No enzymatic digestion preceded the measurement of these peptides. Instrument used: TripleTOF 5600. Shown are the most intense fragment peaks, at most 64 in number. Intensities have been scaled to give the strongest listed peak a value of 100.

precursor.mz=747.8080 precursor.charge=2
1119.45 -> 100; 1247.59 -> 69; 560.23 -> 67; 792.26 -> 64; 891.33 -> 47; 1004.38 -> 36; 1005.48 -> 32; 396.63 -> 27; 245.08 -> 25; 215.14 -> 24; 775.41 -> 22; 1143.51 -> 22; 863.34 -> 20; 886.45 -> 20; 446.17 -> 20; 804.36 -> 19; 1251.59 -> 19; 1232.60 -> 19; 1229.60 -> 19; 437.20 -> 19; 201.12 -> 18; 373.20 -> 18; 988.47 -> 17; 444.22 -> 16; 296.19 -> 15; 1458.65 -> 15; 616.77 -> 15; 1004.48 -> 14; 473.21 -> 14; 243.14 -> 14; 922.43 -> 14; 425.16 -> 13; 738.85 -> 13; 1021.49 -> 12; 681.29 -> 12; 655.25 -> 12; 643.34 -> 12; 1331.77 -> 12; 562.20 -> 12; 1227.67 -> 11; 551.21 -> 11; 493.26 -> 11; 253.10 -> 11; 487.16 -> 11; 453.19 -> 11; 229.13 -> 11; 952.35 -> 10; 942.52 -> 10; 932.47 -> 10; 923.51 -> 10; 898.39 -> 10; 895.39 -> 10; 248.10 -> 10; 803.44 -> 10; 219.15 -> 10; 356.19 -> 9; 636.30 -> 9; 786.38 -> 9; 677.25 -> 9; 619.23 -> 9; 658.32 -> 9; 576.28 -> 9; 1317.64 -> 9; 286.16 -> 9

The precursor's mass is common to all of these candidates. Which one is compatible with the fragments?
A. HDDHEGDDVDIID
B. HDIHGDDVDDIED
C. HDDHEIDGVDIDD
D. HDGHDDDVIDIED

The answer is D.

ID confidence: secure
Identified fragments: [(253.10, "b2"), (562.20, "b5"), (677.25, "b6"), (792.26, "b7"), (396.63, "b7^2"), (891.33, "b8"), (446.17, "b8^2"), (1119.45, "b10"), (560.23, "b10^2"), (616.77, "b11^2"), (681.29, "b12^2"), (245.08, "y2-18"), (473.21, "y4-18"), (551.21, "b10-18^2"), (863.34, "a8")]